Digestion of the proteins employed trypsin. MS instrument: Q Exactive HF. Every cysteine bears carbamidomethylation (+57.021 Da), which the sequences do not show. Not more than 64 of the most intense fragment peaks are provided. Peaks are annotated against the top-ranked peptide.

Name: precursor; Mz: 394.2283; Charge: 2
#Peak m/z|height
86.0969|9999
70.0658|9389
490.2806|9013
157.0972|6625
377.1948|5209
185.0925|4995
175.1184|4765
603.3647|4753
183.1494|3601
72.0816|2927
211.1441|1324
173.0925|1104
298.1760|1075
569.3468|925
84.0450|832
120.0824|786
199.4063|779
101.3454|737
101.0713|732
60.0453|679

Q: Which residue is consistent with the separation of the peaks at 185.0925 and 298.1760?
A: Observed difference: 113.0835. Matching residue: leucine or isoleucine (L/I). Residue mass: 113.0841.

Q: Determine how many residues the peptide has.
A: Residue count: 7.

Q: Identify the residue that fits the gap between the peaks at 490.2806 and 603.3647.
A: Gap 113.0841: leucine or isoleucine (L/I), residue mass 113.0841.

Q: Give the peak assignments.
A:
  175.1184 y1
  377.1948 y3
  490.2806 y4
  603.3647 y5
  185.0925 b2
  298.1760 b3
  60.0453 a1
  157.0972 a2
  183.1494 internal PL-CO
  211.1441 internal PL
  70.0658 imm P
  86.0969 imm L/I

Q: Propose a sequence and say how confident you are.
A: SPLLAMR, probability 0.99

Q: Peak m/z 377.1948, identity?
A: m/z 377.1948 is assigned as y3, that is, the last 3 residues (AMR), charge 1+.

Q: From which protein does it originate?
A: non-specific protein-tyrosine kinase (F6W70_12350, A0AAD3ZXN1, Microbacterium maritypicum), residues 228 to 234 (other genes whose proteins hold it: 2).

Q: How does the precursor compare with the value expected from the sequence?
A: Calculated m/z: 394.2284; error: -0.2 ppm.

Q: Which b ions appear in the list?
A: b2 and b3.